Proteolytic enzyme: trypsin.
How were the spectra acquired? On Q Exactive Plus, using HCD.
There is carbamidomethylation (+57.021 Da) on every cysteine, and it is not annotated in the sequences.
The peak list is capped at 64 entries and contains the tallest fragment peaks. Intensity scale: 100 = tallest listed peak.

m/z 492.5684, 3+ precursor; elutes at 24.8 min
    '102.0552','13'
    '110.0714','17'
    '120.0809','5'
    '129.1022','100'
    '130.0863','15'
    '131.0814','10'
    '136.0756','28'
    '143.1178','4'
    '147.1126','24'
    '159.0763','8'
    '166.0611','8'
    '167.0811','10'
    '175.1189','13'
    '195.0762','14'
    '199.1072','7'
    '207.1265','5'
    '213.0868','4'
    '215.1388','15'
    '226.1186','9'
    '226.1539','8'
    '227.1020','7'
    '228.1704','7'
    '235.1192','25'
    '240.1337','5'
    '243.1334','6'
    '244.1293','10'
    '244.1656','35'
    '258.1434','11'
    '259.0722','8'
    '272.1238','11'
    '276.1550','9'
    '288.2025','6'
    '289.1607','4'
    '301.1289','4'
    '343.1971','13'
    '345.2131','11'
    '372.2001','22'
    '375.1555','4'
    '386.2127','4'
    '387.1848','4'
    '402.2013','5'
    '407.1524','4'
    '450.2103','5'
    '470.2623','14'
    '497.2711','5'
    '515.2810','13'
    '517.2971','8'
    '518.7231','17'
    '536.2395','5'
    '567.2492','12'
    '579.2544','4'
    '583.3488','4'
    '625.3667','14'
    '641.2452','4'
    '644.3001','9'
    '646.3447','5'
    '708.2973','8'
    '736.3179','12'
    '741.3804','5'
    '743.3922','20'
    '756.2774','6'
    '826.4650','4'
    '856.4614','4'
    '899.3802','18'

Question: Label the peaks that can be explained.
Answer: 147.1126 [y1 +K], 276.1550 [y2 +E], 536.2395 [y4 +ME], 736.3179 [y6 +AE], 899.3802 [y7 +Y], 518.7231 [y8 2+ +H], 567.2492 [y9 2+ +P], 228.1704 [b2 +VK], 343.1971 [b3 +D], 289.1607 [b5 2+ +PH], 129.1022 [y1-H2O], 130.0863 [y1-NH3], 258.1434 [y2-H2O], 387.1848 [y3-H2O], 102.0552 [imm E], 110.0714 [imm H], 136.0756 [imm Y]

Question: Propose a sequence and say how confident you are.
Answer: {"VKDPHYAEMEEK": 0.99}